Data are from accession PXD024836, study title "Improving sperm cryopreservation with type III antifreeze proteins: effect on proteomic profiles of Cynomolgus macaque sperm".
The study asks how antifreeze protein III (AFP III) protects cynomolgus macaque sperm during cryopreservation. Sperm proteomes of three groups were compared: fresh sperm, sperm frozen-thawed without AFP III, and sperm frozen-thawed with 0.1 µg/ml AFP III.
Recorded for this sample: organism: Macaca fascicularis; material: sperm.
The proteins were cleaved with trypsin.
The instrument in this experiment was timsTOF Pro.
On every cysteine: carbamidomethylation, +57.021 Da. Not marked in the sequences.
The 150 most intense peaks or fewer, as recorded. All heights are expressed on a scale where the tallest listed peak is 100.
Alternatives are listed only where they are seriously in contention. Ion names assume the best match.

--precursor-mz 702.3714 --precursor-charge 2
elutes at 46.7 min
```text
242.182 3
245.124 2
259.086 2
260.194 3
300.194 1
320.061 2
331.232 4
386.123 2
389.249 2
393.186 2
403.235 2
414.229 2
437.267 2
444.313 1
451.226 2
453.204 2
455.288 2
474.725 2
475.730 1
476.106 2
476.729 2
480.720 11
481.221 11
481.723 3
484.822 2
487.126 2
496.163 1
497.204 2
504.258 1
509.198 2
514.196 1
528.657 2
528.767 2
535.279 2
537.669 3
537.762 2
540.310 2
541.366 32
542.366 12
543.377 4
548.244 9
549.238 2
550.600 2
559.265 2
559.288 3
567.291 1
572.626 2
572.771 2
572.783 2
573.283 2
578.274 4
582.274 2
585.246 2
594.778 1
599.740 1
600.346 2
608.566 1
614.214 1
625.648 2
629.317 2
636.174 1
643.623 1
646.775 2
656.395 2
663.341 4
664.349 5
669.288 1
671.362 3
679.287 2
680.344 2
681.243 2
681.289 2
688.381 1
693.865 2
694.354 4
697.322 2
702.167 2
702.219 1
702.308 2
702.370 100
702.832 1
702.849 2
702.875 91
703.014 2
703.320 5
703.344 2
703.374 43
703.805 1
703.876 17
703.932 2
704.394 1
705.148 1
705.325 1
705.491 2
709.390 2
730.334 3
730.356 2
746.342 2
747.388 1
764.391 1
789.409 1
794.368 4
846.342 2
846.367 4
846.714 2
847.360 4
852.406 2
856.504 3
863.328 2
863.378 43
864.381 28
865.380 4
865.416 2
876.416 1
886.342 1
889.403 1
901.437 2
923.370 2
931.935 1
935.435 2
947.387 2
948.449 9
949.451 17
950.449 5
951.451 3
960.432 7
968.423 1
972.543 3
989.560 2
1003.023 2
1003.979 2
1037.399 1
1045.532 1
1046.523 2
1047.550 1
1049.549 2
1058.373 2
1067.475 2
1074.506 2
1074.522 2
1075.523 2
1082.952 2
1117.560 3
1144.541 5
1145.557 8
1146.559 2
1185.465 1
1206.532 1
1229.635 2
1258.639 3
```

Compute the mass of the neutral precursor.
Computed: 1402.728 Da. Method: (m/z − 1.00728) × 2.

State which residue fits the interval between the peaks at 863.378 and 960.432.
The gap amounts to 97.054; the matching residue is proline (P) at residue mass 97.053.

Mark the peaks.
- y2 +LK, 260.19
- y3 +A, 331.23
- y4 +L, 444.31
- y5 +P, 541.37
- y6 +D, 656.40
- y8 +LS, 856.50
- b4, 548.24
- b7 +LSD, 863.38
- b8 +P, 960.43
- b8++, 480.72
- b10 +LA, 1144.54
- b10++, 572.78
- b11++ +L, 629.32
- y2-H2O, 242.18
- y11-H2O, 1229.64
- b6-H2O, 730.36
- b7-NH3, 846.37
- precursor-NH3++, 693.87
- precursor++, 702.37
- b8++ M+1, 481.22
- b8++ M+2, 481.72
- y5 M+1, 542.37
- b10++ M+1, 573.28
- precursor++ M+1, 702.88
- b7 M+1, 864.38
- b7 M+2, 865.38

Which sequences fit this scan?
REFDLSDPLALK (almost certain, 99%)

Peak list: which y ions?
y2, y3, y4, y5, y6 and y8.

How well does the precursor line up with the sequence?
We calculate m/z 702.3801, so the error is -12.4 ppm.